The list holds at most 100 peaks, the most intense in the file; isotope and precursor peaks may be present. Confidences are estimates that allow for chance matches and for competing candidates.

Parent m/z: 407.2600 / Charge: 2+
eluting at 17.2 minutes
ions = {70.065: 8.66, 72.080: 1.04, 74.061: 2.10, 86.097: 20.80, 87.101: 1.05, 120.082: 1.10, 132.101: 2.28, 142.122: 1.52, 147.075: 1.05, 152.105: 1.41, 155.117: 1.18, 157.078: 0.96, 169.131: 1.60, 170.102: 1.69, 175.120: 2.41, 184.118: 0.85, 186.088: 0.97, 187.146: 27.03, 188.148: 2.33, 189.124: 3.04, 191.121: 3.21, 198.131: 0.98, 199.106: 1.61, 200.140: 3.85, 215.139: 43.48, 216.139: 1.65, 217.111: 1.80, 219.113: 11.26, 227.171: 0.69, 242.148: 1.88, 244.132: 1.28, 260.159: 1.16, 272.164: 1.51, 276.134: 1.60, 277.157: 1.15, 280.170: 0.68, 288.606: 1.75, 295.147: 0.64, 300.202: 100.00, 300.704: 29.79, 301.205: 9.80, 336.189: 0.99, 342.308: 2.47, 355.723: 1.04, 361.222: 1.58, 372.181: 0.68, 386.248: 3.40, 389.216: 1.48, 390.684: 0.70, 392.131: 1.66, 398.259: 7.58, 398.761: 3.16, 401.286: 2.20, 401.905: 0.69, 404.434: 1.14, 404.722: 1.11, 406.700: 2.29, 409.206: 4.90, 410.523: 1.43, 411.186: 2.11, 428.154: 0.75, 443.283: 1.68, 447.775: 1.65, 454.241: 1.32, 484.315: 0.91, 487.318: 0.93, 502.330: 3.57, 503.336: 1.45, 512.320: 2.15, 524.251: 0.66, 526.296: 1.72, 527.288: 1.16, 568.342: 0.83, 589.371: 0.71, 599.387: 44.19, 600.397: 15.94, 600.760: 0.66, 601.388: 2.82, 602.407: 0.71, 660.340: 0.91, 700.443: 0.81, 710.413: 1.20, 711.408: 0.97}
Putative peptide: LTPTILR
Match confidence: medium, 80%
Other candidates: nothing close
Neutral mass: 812.505 Da
Interpreted peaks: 175.120 [y1], 401.286 [y3], 502.330 [y4], 599.387 [y5], 300.202 [y5 2+], 700.443 [y6], 215.139 [b2], 484.315 [y4-H2O], 187.146 [a2], 398.259 [precursor-H2O 2+], 199.106 [int TP], 70.065 [imm. P], 74.061 [imm. T], 86.097 [imm. L/I], 87.101 [imm. L/I iso1], 188.148 [a2 iso1], 300.704 [y5 2+ iso1], 301.205 [y5 2+ iso2], 398.761 [precursor-H2O 2+ iso1], 503.336 [y4 iso1]

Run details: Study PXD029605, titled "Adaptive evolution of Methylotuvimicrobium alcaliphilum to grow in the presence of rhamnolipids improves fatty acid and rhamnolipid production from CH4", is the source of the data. Material from Methylotuvimicrobium alcaliphilum 20Z was analysed. Experimental condition: material: cells; medium: Pi medium with methane. Digestion was done with trypsin. Source instrument: 6550 iFunnel Q-TOF LC/MS.